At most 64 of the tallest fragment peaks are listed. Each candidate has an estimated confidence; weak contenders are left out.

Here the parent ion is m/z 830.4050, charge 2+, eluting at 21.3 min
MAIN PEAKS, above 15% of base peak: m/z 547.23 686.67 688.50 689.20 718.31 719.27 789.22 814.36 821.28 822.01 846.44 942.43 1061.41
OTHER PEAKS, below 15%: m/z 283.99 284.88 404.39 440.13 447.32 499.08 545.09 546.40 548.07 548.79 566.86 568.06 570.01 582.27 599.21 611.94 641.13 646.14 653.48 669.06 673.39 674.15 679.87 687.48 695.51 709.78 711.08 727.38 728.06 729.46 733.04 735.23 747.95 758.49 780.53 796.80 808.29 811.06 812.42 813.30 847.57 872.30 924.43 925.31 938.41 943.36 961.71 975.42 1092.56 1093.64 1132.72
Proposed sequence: QIASQASQGAPSSSNAR
Estimated probability: 99%
Other candidates: nothing close
Modifications: none
Chemical formula: C65H110N24O27
Theoretical neutral mass: 1658.7972 Da
Measured neutral mass: 1658.795 Da
Marked peaks: 718.31 y7+ | 846.44 y9+ | 942.43 b10+ | 1061.41 y11+ | 719.27 y7+ isotope | 821.28 precursor-H2O++ | 814.36 b8+ | 789.22 y8+ | 925.31 b10-NH3+ | 582.27 b6-NH3+ | 566.86 y12++ | 943.36 b10+ isotope | 1132.72 y12+ | 924.43 b10-H2O+ | 709.78 y15++ | 847.57 y9+ isotope | 447.32 y4+ | 599.21 b6+

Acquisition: Proteins were cut into peptides with trypsin. Note that fragmentation was by CID. The fragment scans are low resolution (about ±0.5 m/z).